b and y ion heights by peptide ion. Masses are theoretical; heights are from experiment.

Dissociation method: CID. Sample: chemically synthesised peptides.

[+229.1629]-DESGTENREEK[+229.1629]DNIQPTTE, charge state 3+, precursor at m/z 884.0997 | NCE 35
- 345.197|3 "b1+"
- 447.209|15 "y4+"
- 474.240|3 "b2+"
- 559.767|2 "b8++"
- 561.272|1 "b3+"
- 575.267|3 "y5+"
- 618.293|2 "b4+"
- 624.289|3 "b9++"
- 688.351|3 "y6+"
- 688.810|7 "b10++"
- 719.341|2 "b5+"
- 802.394|8 "y7+"
- 844.936|1 "y12++"
- 848.383|11 "b6+"
- 867.439|4 "b11++"
- 901.958|7 "y13++"
- 917.421|2 "y8+"
- 924.952|100 "b12++"
- 981.974|3 "b13++"
- 1017.003|2 "y15++"
- 1038.516|5 "b14++"
- 1045.514|1 "y16++"
- 1089.030|5 "y17++"
- 1102.545|22 "b15++"
- 1153.551|5 "y18++"
- 1247.570|9 "b9+"
- 1274.679|2 "y9+"
- 1376.613|2 "b10+"

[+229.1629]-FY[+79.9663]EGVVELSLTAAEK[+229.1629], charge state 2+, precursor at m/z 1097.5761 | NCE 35
- 376.276|85 "y1+"
- 377.239|22 "b1+"
- 474.782|3 "y7++"
- 505.318|15 "y2+"
- 531.324|3 "y8++"
- 576.355|23 "y3+"
- 595.845|1 "y9++"
- 620.268|9 "b2+"
- 645.379|4 "y10++"
- 647.393|13 "y4+"
- 694.914|2 "y11++"
- 723.424|10 "y12++"
- 748.440|20 "y5+"
- 749.311|23 "b3+"
- 787.946|9 "y13++"
- 806.332|11 "b4+"
- 861.524|16 "y6+"
- 905.401|37 "b5+"
- 909.460|34 "y14++"
- 948.556|34 "y7+"
- 1004.469|53 "b6+"
- 1061.640|100 "y8+"
- 1133.512|35 "b7+"
- 1190.683|26 "y9+"
- 1246.596|16 "b8+"
- 1289.751|16 "y10+"
- 1333.628|10 "b9+"
- 1388.820|5 "y11+"
- 1445.841|17 "y12+"
- 1446.712|17 "b10+"
- 1547.760|3 "b11+"
- 1574.884|4 "y13+"
- 1618.797|7 "b12+"
- 1689.834|8 "b13+"
- 1817.914|12 "y14+"
- 1818.876|12 "b14+"

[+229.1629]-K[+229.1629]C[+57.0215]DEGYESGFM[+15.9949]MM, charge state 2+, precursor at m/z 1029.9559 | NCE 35
- 428.134|3 "y3+"
- 587.428|9 "b1+"
- 606.310|7 "b6++"
- 632.224|1 "y5+"
- 670.831|16 "b7++"
- 714.347|15 "b8++"
- 719.256|5 "y6+"
- 742.858|27 "b9++"
- 747.459|4 "b2+"
- 816.392|91 "b10++"
- 848.299|6 "y7+"
- 862.486|61 "b3+"
- 889.910|100 "b11++"
- 955.430|69 "b12++"
- 991.528|17 "b4+"
- 1011.362|14 "y8+"
- 1048.550|5 "b5+"
- 1068.384|2 "y9+"
- 1197.426|5 "y10+"
- 1211.613|15 "b6+"
- 1312.453|3 "y11+"
- 1340.656|29 "b7+"
- 1427.688|7 "b8+"
- 1472.484|2 "y12+"
- 1484.709|8 "b9+"
- 1631.778|10 "b10+"

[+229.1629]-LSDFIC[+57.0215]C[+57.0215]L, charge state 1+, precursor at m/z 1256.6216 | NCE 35
- 430.286|9 "b2+"
- 452.163|6 "y3+"
- 545.313|100 "b3+"
- 692.382|95 "b4+"
- 805.466|91 "b5+"
- 914.375|5 "y7+"
- 965.496|49 "b6+"
- 1125.527|90 "b7+"

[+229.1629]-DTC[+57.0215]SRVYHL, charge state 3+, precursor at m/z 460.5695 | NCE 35
- 269.161|3 "y2+"
- 345.197|9 "b1+"
- 425.208|7 "b5++"
- 432.224|3 "y3+"
- 446.245|2 "b2+"
- 474.742|6 "b6++"
- 518.256|11 "y8++"
- 531.293|1 "y4+"
- 556.274|100 "b7++"
- 624.803|100 "b8++"

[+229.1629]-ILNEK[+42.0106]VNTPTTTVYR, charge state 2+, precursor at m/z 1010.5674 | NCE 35
- 338.182|5 "y2+"
- 343.254|55 "b1+"
- 437.251|7 "y3+"
- 456.338|47 "b2+"
- 526.772|1 "y9++"
- 538.298|11 "y4+"
- 570.381|46 "b3+"
- 592.348|6 "b8++"
- 639.346|10 "y5+"
- 640.874|8 "b9++"
- 661.359|5 "y11++"
- 691.398|2 "b10++"
- 699.424|71 "b4+"
- 725.880|2 "y12++"
- 740.394|8 "y6+"
- 782.902|1 "y13++"
- 792.446|1 "b12++"
- 837.446|100 "y7+"
- 839.444|41 "y14++"
- 841.980|14 "b13++"
- 869.529|88 "b5+"
- 923.512|7 "b14++"
- 938.494|37 "y8+"
- 968.598|75 "b6+"
- 1052.537|80 "y9+"
- 1082.641|43 "b7+"
- 1151.605|48 "y10+"
- 1183.688|48 "b8+"
- 1280.741|2 "b9+"
- 1321.711|40 "y11+"
- 1381.789|4 "b10+"
- 1450.754|13 "y12+"
- 1482.837|2 "b11+"
- 1564.797|21 "y13+"
- 1677.881|17 "y14+"
- 1682.953|2 "b13+"
- 1846.016|6 "b14+"

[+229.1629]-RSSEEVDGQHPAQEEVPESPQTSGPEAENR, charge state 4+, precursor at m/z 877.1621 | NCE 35
- 289.162|2 "y2+"
- 358.172|5 "y6++"
- 386.271|2 "b1+"
- 409.714|1 "b5++"
- 418.204|2 "y3+"
- 430.199|2 "y8++"
- 480.723|2 "y9++"
- 489.242|4 "y4+"
- 516.762|12 "b7++"
- 593.278|30 "y11++"
- 593.953|18 "b14+++"
- 609.302|3 "b9++"
- 618.284|1 "y5+"
- 636.794|41 "y12++"
- 669.990|59 "b16+++"
- 677.831|14 "b10++"
- 689.378|1 "b4+"
- 702.341|4 "b17+++"
- 715.337|20 "y6+"
- 745.356|14 "b18+++"
- 749.842|58 "y14++"
- 761.876|3 "b12++"
- 772.358|27 "y7+"
- 774.366|28 "b19+++"
- 799.376|3 "y15++"
- 806.717|2 "b20+++"
- 849.403|29 "b21+++"
- 859.390|24 "y8+"
- 863.720|2 "y24+++"
- 863.898|2 "y16++"
- 883.086|2 "b22+++"
- 890.427|1 "b14++"
- 896.743|2 "y25+++"
- 912.097|16 "b23+++"
- 931.104|30 "b24+++"
- 954.948|14 "b15++"
- 960.438|13 "y9+"
- 963.455|1 "b25+++"
- 982.771|1 "y27+++"
- 1004.482|100 "b16++"
- 1006.469|11 "b26+++"
- 1030.148|9 "b27+++"
- 1032.516|5 "b7+"
- 1073.162|9 "b28+++"
- 1076.493|2 "y20++"
- 1088.497|2 "y10+"
- 1089.537|1 "b8+"
- 1111.177|3 "b29+++"
- 1117.530|19 "b18++"
- 1161.046|47 "b19++"
- 1185.549|13 "y11+"
- 1237.563|2 "y23++"
- 1272.582|3 "y12+"
- 1273.601|9 "b21++"
- 1324.125|4 "b22++"
- 1354.655|1 "b10+"
- 1367.641|2 "b23++"
- 1396.152|5 "b24++"
- 1498.677|11 "y14+"

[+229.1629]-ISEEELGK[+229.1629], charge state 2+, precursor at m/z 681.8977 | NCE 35
- 343.254|29 "b1+"
- 376.276|14 "y1+"
- 430.286|13 "b2+"
- 433.297|34 "y2+"
- 546.381|46 "y3+"
- 559.329|36 "b3+"
- 675.424|13 "y4+"
- 688.371|13 "b4+"
- 804.466|41 "y5+"
- 817.414|48 "b5+"
- 930.498|29 "b6+"
- 933.509|16 "y6+"
- 987.520|13 "b7+"
- 1020.541|100 "y7+"

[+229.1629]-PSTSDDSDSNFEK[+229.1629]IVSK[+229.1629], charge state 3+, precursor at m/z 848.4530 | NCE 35
- 376.276|23 "y1+"
- 414.255|5 "b2+"
- 463.308|17 "y2+"
- 515.303|5 "b3+"
- 516.863|21 "y5++"
- 562.376|21 "y3+"
- 581.384|5 "y6++"
- 602.335|6 "b4+"
- 654.918|8 "y7++"
- 675.460|19 "y4+"
- 711.940|8 "y8++"
- 717.362|26 "b5+"
- 755.456|100 "y9++"
- 812.969|21 "y10++"
- 832.389|43 "b6+"
- 856.485|22 "y11++"
- 913.999|24 "y12++"
- 919.421|7 "b7+"
- 934.949|34 "b13++"
- 971.512|6 "y13++"
- 991.491|25 "b14++"
- 1015.028|10 "y14++"
- 1032.718|11 "y5+"
- 1034.448|38 "b8+"
- 1041.026|10 "b15++"
- 1065.552|8 "y15++"
- 1084.542|21 "b16++"
- 1109.068|10 "y16++"
- 1121.480|11 "b9+"
- 1161.761|15 "y6+"
- 1235.522|4 "b10+"
- 1308.829|2 "y7+"
- 1382.591|2 "b11+"
- 1509.904|3 "y9+"
- 1511.634|6 "b12+"

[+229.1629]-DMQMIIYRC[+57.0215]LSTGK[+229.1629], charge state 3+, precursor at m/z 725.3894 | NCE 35
- 345.197|33 "b1+"
- 376.276|27 "y1+"
- 433.297|20 "y2+"
- 476.238|7 "b2+"
- 525.800|5 "y7++"
- 534.345|20 "y3+"
- 604.296|22 "b3+"
- 607.332|13 "y8++"
- 621.377|36 "y4+"
- 640.838|27 "b8++"
- 663.874|13 "y9++"
- 734.461|15 "y5+"
- 735.337|33 "b4+"
- 777.396|15 "b10++"
- 785.936|22 "y11++"
- 820.912|7 "b11++"
- 848.421|35 "b5+"
- 849.965|33 "y12++"
- 871.435|5 "b12++"
- 894.492|33 "y6+"
- 899.946|11 "b13++"
- 915.486|100 "y13++"
- 961.505|38 "b6+"
- 1124.568|9 "b7+"
- 1553.784|2 "b10+"

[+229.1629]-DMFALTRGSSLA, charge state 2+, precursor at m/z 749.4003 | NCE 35
- 345.197|68 "b1+"
- 346.190|11 "y7++"
- 476.238|25 "b2+"
- 511.785|1 "y10++"
- 532.792|25 "b7++"
- 561.302|5 "b8++"
- 577.305|2 "y11++"
- 590.326|17 "y6+"
- 604.818|8 "b9++"
- 623.306|75 "b3+"
- 648.334|56 "b10++"
- 691.373|100 "y7+"
- 694.343|52 "b4+"
- 704.876|85 "b11++"
- 804.457|22 "y8+"
- 807.427|54 "b5+"
- 875.495|40 "y9+"
- 908.475|21 "b6+"
- 1022.563|47 "y10+"
- 1064.576|3 "b7+"
- 1121.598|1 "b8+"
- 1153.603|72 "y11+"
- 1208.630|1 "b9+"
- 1295.661|3 "b10+"

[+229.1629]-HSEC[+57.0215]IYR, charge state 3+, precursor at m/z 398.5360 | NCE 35
- 175.119|18 "y1+"
- 184.118|10 "b1++"
- 226.137|2 "y3++"
- 227.634|16 "b2++"
- 292.156|54 "b3++"
- 306.152|19 "y4++"
- 338.182|49 "y2+"
- 367.229|65 "b1+"
- 370.673|7 "y5++"
- 372.171|45 "b4++"
- 414.189|17 "y6++"
- 428.713|8 "b5++"
- 451.266|46 "y3+"
- 454.261|16 "b2+"
- 510.245|37 "b6++"
- 583.304|17 "b3+"
- 611.297|100 "y4+"
- 740.340|5 "y5+"
- 743.334|5 "b4+"
- 827.372|2 "y6+"
- 856.418|1 "b5+"